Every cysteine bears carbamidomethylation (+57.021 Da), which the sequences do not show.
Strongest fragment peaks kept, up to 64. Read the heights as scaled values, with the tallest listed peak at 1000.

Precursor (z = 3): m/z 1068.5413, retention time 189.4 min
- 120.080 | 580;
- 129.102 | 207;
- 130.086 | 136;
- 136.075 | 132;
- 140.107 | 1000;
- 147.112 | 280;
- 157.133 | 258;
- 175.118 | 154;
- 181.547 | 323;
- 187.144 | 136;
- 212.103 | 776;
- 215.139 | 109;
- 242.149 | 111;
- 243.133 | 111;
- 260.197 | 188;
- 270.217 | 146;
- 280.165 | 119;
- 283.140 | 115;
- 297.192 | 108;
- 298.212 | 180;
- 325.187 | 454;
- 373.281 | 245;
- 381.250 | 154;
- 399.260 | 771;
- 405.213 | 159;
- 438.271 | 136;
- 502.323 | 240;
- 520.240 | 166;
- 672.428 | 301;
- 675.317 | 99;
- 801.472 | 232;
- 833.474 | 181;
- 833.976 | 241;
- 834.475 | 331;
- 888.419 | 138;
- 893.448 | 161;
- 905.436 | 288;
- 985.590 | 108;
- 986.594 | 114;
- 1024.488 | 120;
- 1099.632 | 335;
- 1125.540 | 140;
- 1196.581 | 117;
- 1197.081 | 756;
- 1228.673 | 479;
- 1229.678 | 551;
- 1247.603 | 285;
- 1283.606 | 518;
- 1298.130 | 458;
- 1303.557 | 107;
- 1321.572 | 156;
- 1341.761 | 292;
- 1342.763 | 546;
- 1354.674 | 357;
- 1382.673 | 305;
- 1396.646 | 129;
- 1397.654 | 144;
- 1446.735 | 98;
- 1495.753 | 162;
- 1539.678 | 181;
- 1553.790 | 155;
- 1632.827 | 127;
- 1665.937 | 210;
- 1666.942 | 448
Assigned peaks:
mz,ion
147.112,y1
260.197,y2
373.281,y3
187.144,y3^2+
502.323,y4
672.428,y6
801.472,y7
985.590,y8
1099.632,y9
1228.673,y10
1341.761,y11
1665.937,y14
833.474,y14^2+
405.213,b3
520.240,b4
905.436,b8
129.102,y1-H2O
130.086,y1-NH3
283.140,internal-APN
325.187,internal-PNI
438.271,internal-PNIL
120.080,imm(F)
136.075,imm(Y)
833.976,y14^2+ 13C
834.475,y14^2+ 13C2
986.594,y8 13C
1229.678,y10 13C
Ranking:
1) YGK(prop)DATNVGDEGGFAPNILENK(prop)EGLELLK, probability 0.90
PTMs: propionylation on K3 and propionylation on K22
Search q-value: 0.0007
Precursor neutral mass: 3202.602 Da

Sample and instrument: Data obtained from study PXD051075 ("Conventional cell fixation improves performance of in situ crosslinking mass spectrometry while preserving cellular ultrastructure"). Species in the dataset: Escherichia coli and Homo sapiens. Sample details: strain: A549; material: cells; treatment: no fixation; dose: 1 mM labeling reagent; time: 30 min labeling; medium: Ham's F-12K with 10% FBS. Peptides were generated by digestion with trypsin. For these measurements the instrument was Orbitrap Eclipse and fragmentation was done by HCD.